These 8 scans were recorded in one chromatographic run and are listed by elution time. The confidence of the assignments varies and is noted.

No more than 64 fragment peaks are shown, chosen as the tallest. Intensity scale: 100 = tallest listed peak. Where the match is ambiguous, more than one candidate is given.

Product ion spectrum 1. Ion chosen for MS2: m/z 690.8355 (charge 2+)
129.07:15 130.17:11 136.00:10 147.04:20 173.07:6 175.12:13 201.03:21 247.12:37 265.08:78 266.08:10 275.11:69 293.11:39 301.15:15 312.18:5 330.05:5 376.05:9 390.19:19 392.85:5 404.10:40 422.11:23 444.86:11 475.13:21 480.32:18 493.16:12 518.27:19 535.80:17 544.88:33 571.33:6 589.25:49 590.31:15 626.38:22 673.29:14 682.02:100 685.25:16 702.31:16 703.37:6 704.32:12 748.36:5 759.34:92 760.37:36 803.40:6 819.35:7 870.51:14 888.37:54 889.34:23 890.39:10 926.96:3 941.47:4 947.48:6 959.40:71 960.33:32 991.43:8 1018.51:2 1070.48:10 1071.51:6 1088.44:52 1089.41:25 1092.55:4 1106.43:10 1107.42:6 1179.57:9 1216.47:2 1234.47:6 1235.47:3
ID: no peptide assigned

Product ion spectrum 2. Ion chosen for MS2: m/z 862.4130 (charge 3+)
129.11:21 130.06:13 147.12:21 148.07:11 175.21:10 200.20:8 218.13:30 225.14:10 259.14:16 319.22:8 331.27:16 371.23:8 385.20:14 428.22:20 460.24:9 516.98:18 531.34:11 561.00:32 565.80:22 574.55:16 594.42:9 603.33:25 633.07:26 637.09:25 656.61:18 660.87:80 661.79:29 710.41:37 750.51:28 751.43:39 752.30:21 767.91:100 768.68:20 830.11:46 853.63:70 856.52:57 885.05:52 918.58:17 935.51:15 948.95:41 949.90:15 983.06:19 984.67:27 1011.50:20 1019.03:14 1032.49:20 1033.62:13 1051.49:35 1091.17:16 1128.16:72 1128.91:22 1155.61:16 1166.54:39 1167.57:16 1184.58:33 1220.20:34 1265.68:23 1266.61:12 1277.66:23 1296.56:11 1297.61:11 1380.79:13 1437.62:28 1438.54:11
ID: K[+42.0106]AEEHISSSHGDVDYAQASAELAK
Confidence: strong
Lower-ranked matches: n/a
Mods: acetylation on K1; Stretches of unproven order: K1-E3, E4-H5, Y15-A16
Fragment assignments:
* 767.91 = b14 2+
* 660.87 = b12 2+
* 1128.16 = b21 2+
* 856.52 = parent-H2O 3+
* 885.05 = b16 2+
* 948.95 = b17 2+
* 1166.54 = y11
* 710.41 = b13 2+
* 1051.49 = y10
* 1220.20 = b23 2+
* 1184.58 = b22 2+
* 218.13 = y2
* 750.51 = b6
* 1437.62 = y14
* 984.67 = b18 2+
* 633.07 = b17 3+ or y12 2+
* 603.33 = b11 2+
* 1265.68 = y12
* 129.11 = y1-H2O
* 147.12 = y1
* 1011.50 = b9
* 656.61 = b18 3+
* 918.58 = y18 2+
* 331.27 = y3
* 1167.57 = y11 13C
* 1019.03 = b19-H2O 2+
* 1266.61 = y12 13C
* 1438.54 = y14 13C
* 531.34 = y5
* 225.14 = b2-NH3
* 460.24 = y4
* 200.20 = y2-H2O
* 371.23 = b3
* 319.22 = b5 2+

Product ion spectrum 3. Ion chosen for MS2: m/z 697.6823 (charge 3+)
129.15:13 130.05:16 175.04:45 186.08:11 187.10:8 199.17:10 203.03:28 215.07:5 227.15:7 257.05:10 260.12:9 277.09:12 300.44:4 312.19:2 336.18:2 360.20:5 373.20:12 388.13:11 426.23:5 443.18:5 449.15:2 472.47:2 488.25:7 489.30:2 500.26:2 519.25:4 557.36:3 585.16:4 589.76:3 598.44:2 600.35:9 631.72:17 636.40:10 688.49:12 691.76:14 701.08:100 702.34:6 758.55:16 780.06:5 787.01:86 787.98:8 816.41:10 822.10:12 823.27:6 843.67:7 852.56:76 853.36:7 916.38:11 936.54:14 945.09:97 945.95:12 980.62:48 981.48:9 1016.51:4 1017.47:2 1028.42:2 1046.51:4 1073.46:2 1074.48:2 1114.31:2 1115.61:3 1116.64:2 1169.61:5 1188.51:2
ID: MAGQMGN[+0.9840]ERVTVQSLDVVR
Confidence: strong
Lower-ranked matches: n/a
Mods: deamidation on N7; Stretches of unproven order: T11-V12, S14-L15
Fragment assignments:
* 701.08 = y12 2+
* 945.09 = y17 2+
* 787.01 = y14 2+
* 852.56 = y15 2+
* 980.62 = y18 2+
* 175.04 = y1
* 203.03 = b2
* 758.55 = y13 2+
* 688.49 = y6
* 373.20 = y3
* 916.38 = y16 2+
* 388.13 = b4
* 816.41 = y7
* 257.05 = y2-NH3
* 636.40 = y11 2+
* 260.12 = b3
* 488.25 = y4
* 702.34 = b13 2+
* 1016.51 = y9
* 519.25 = b5
* 1115.61 = y10
* 1116.64 = y10 13C
* 489.30 = y4 13C
* 1017.47 = y9 13C

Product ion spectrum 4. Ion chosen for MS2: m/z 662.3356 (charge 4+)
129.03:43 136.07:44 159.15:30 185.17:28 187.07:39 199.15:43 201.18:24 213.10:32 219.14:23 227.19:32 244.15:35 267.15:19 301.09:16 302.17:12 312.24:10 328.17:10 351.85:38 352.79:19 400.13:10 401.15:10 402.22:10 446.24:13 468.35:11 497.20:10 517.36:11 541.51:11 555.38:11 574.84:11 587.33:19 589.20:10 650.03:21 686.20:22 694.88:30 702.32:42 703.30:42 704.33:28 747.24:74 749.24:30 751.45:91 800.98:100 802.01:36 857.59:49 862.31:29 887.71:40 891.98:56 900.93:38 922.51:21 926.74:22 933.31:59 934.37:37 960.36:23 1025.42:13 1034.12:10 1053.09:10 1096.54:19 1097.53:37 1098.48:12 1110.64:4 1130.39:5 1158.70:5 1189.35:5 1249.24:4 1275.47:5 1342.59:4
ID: ASDLANMLLQDAGWNDKR[+0.9840]ISDALK
Confidence: very weak
Lower-ranked matches: ASDLANMLLQDAGWN[+0.9840]DKRISDALK [very weak]; ASDLAN[+0.9840]MLLQDAGWNDKRISDALK [very weak]
Localization is not certain.
Fragment assignments, assuming the first:
* 800.98 = b15 2+
* 129.03 = y1-H2O
* 702.32 = y12 2+
* 686.20 = b7-NH3
* 922.51 = b17 2+
* 267.15 = y5 2+
* 446.24 = y4
* 555.38 = b6-NH3
* 402.22 = y7 2+
* 1130.39 = y20 2+
* 1158.70 = b21 2+

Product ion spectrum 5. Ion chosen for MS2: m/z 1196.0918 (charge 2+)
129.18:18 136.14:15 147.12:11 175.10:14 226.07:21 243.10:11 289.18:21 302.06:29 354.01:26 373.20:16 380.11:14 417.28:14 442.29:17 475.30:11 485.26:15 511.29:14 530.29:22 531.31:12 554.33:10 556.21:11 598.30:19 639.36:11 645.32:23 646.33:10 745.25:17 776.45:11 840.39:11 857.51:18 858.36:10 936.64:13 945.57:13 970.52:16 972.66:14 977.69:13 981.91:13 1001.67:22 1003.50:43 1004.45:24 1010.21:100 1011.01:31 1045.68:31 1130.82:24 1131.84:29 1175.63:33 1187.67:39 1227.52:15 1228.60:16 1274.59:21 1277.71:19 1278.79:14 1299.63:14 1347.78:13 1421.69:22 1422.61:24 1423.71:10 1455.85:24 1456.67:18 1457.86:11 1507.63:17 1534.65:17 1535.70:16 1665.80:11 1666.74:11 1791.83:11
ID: MGIAPQQMLFVGDSRN[+0.9840]DIQAAK
Confidence: weak
Lower-ranked matches: MGIAPQQMLFVGDSR[+0.9840]NDIQAAK [very weak]; MGIAPQQMLFVGDSRNDIQ[+0.9840]AAK [very weak]
Localization is not certain.
Fragment assignments, assuming the first:
* 1010.21 = y18 2+
* 1003.50 = y9
* 1175.63 = y11
* 1045.68 = y19 2+
* 302.06 = b3
* 1130.82 = y21 2+
* 1422.61 = y13 13C
* 1004.45 = y9 13C
* 645.32 = y6
* 1421.69 = y13
* 530.29 = y5
* 289.18 = y3
* 1274.59 = y12
* 598.30 = b6
* 857.51 = b8
* 129.18 = y1-H2O
* 442.29 = a5
* 1534.65 = y14
* 1535.70 = y14 13C
* 373.20 = b4
* 970.52 = b9
* 417.28 = y4
* 1665.80 = y15
* 1666.74 = y15 13C
* 147.12 = y1
* 840.39 = b8-NH3
* 646.33 = y6 13C
* 858.36 = b8 13C

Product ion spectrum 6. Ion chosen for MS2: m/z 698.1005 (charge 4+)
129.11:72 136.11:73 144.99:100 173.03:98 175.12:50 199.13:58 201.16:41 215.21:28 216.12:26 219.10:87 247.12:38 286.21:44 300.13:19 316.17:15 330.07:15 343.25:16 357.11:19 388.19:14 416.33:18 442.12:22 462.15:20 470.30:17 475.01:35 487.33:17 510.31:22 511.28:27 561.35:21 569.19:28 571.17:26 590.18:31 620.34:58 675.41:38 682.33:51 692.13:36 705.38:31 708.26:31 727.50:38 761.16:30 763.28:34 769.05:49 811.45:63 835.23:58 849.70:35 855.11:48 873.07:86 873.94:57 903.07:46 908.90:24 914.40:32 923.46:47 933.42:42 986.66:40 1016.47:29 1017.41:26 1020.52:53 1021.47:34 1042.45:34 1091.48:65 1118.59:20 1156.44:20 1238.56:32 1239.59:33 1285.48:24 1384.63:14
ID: TALAQ[+0.9840]YRELAAFSQFASDLDDATRK
Confidence: weak
Lower-ranked matches: TALAQYR[+0.9840]ELAAFSQFASDLDDATRK [very weak]; TALAQYRELAAFSQFASDLDDATRK selected as M+1 [very weak]
Fragment assignments, assuming the first:
* 144.99 = a2
* 173.03 = b2
* 873.07 = y23 3+
* 136.11 = immonium Y
* 129.11 = y1-H2O
* 1091.48 = y10
* 1020.52 = y9
* 769.05 = y20 3+
* 286.21 = b3
* 933.42 = y8
* 986.66 = b18 2+
* 727.50 = y13 2+
* 849.70 = b15 2+
* 1021.47 = y9 13C
* 1238.56 = y11
* 705.38 = y6
* 590.18 = y5
* 1118.59 = b10
* 357.11 = b4

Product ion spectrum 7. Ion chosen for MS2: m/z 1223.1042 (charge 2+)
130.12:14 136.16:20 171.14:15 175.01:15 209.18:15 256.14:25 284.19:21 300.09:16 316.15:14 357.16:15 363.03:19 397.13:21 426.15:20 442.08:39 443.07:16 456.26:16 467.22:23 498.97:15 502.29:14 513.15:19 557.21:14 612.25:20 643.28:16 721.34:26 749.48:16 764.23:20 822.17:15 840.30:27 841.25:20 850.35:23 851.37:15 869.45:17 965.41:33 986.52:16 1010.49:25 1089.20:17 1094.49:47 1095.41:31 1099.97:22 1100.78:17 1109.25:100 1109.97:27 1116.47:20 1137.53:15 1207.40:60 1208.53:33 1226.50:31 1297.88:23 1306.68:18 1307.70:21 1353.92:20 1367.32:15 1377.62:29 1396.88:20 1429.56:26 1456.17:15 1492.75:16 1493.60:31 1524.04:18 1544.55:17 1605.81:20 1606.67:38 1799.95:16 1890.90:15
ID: EVPASADGILDAVLEDEGTTVTSR
Confidence: very strong
Lower-ranked matches: n/a
Mods: none; Cleavage: one end was not made by the enzyme; Stretches of unproven order: E1-V2, P3-A4, S5-A6, D7-I9, G18-V21, T22-S23
Fragment assignments:
* 1109.25 = y22 2+
* 1207.40 = y11
* 1094.49 = y10
* 1208.53 = y11 13C
* 965.41 = y9
* 1095.41 = y10 13C
* 1377.62 = y13
* 840.30 = b9
* 721.34 = y7
* 850.35 = y8
* 1099.97 = y22-H2O 2+
* 397.13 = b4
* 1605.81 = y15
* 363.03 = y3
* 1306.68 = y12
* 456.26 = a5
* 1492.75 = y14
* 851.37 = y8 13C
* 175.01 = y1
* 1890.90 = y18

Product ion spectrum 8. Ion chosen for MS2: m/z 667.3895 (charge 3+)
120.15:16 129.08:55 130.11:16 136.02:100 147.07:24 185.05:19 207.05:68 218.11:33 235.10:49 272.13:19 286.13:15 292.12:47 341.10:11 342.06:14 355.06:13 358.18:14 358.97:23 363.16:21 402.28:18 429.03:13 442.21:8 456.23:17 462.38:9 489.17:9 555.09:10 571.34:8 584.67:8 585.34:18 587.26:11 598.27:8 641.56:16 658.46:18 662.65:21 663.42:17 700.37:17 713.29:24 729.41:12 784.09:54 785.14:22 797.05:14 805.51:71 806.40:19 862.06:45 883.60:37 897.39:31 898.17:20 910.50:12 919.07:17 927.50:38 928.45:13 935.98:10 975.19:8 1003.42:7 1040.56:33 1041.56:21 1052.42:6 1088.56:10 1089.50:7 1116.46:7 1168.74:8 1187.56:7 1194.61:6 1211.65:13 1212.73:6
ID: YAGVGDIIK[+43.0058]ITIKEAIPR
Confidence: strong
Lower-ranked matches: n/a
Mods: carbamylation on K9; Stretches of unproven order: G5-I8, T11-I12, A15-I16, P17-R18
Fragment assignments:
* 136.02 = immonium Y
* 805.51 = y14 2+
* 207.05 = a2
* 235.10 = b2
* 292.12 = b3
* 927.50 = y8
* 883.60 = y16 2+
* 1040.56 = y9
* 713.29 = y6
* 1041.56 = y9 13C
* 363.16 = a4
* 272.13 = y2
* 585.34 = y5
* 456.23 = y4
* 919.07 = y17 2+
* 1211.65 = y10
* 928.45 = y8 13C
* 1212.73 = y10 13C
* 1194.61 = y10-NH3

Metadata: Peptides were generated by digestion with trypsin. Acquisition details: instrument Orbitrap Fusion, fragmentation HCD. Fragment tolerance: 0.5 m/z.